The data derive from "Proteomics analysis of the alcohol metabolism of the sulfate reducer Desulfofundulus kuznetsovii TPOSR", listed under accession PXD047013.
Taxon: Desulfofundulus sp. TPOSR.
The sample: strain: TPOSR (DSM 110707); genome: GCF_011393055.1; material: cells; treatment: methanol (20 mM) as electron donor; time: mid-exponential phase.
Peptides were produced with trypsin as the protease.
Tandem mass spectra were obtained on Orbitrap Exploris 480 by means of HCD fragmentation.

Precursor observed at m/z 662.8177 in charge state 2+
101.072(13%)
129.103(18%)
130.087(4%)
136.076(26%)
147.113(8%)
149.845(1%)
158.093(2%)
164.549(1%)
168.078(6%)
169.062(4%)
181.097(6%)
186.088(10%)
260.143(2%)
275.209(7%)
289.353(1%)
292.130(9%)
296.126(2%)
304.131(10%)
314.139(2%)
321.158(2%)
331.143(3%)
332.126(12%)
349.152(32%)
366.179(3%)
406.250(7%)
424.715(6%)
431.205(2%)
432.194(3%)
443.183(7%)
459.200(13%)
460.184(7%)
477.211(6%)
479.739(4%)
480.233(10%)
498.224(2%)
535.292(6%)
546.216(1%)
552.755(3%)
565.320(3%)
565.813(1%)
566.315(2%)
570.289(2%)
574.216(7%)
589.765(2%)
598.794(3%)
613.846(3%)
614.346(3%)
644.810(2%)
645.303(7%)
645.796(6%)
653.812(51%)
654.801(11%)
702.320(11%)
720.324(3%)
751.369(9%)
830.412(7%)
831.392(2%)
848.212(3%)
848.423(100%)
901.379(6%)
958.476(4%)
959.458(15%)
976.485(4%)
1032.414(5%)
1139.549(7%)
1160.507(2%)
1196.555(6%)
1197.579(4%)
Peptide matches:
1) QGYQPSEEMKK - firm, 99%
PTMs: none
Chemical formula: C56H89N15O20S
Calculated mass: 1323.6129 Da
Error: +6.0 ppm
Share of listed intensity explained: 82%
Backbone bonds with an ion: 9 of 10
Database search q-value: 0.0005
Observed mass: 1323.621 Da
Residues whose order the peaks leave open: S6-E7
Ion assignments: 101.072 a1, 129.103 y1-H2O, 130.087 y1-NH3, 136.076 imm(Y), 147.113 y1, 158.093 a2, 168.078 b2-H2O, 169.062 b2-NH3, 186.088 b2, 260.143 internal MK, 275.209 y2, 292.130 internal YQ, 296.126 internal PSE-H2O, 314.139 internal PSE, 321.158 a3, 331.143 b3-H2O, 332.126 b3-NH3, 349.152 b3, 406.250 y3, 424.715 y7++, 443.183 internal PSEE, 459.200 b4-H2O, 460.184 b4-NH3, 477.211 b4, 479.739 y8-H2O++, 480.233 y8-NH3++, 535.292 y4, 589.765 b10++, 598.794 y10++, 653.812 precursor-H2O++, 702.320 internal PSEEMK, 751.369 y6, 830.412 y7-H2O, 831.392 y7-NH3, 848.423 y7, 901.379 b8-H2O, 958.476 y8-H2O, 959.458 y8-NH3, 976.485 y8, 1032.414 b9-H2O, 1139.549 y9, 1160.507 b10-H2O